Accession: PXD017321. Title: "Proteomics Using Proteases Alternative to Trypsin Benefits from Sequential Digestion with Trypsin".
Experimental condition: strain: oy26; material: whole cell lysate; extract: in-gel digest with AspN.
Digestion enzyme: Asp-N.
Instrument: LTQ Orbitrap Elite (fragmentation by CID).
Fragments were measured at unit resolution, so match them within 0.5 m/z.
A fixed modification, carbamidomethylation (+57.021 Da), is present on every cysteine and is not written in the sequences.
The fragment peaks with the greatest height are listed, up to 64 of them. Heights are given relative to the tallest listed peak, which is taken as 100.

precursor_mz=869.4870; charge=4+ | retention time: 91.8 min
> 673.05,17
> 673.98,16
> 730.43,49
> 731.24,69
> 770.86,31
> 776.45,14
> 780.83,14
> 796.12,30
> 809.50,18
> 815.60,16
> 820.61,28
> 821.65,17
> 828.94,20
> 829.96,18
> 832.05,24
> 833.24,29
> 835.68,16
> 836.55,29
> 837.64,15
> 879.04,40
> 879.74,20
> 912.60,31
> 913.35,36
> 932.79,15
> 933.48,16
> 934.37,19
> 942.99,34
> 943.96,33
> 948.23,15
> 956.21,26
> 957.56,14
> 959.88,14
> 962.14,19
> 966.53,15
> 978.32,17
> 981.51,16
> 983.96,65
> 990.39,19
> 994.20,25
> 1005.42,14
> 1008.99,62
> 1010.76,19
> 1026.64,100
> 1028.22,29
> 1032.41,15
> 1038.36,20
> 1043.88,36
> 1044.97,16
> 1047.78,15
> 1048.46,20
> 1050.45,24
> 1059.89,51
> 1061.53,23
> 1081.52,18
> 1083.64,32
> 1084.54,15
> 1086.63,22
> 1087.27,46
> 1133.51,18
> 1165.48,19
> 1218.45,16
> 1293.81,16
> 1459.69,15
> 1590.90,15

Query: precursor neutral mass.
The m/z less the proton mass (1.00728), all multiplied by 4, is 3473.919 Da.

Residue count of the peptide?
Residues: 30.

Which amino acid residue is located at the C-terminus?
Alanine (A).

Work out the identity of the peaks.
836.55 y7, 1050.45 y9 +TL, 1165.48 y10 +D, 1293.81 y11 +K, 1590.90 y14 +PIS, 796.12 y14 2+, 1008.99 y18 2+, 673.05 y18 3+, 983.96 y25 3+, 1026.64 y26 3+ +K, 1459.69 b12, 730.43 b12 2+, 879.04 b15 2+ +PTV, 942.99 b16 2+ +K, 1048.46 b18 2+ +PI, 770.86 b20 3+ +SK, 1010.76 b26 3+, 1043.88 b27 3+ +V, 837.64 y7 isotope

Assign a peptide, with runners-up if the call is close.
DALVKYMRKQLLPTVKPISKDTLENFVEKA
Certainty: 99%

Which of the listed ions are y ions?
y7, y9, y10, y11, y14, y18, y25 and y26.

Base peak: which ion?
Peak at m/z 1026.64, assigned y26 3+: the last 26 residues (KYMRKQLLPTVKPISKDTLENFVEKA), charge 3+.